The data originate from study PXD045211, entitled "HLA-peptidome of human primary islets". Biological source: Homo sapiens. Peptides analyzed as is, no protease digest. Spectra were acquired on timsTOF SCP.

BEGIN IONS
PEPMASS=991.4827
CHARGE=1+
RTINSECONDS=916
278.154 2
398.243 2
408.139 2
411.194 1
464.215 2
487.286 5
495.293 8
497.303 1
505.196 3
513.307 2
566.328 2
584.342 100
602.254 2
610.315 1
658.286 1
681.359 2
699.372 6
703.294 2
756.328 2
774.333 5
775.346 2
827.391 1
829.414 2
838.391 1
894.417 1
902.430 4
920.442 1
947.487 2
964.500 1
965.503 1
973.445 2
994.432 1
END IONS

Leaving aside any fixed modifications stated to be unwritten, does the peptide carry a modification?
No, none.

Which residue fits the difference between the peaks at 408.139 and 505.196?
The peaks are 97.057 apart, matching proline (P) with residue mass 97.053.

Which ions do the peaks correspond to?
y5	487.286
y6	584.342
y7	699.372
b3	408.139
b4	505.196
b5	602.254
b6	703.294
b7	774.333
b8	902.430
y6-18	566.328
y7-18	681.359
b7-18	756.328
int. PTAK	398.243
int. DPPT	411.194
int. PPTAK	495.293
b7+i	775.346

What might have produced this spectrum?
YEDPPTAKA (confidence 0.99)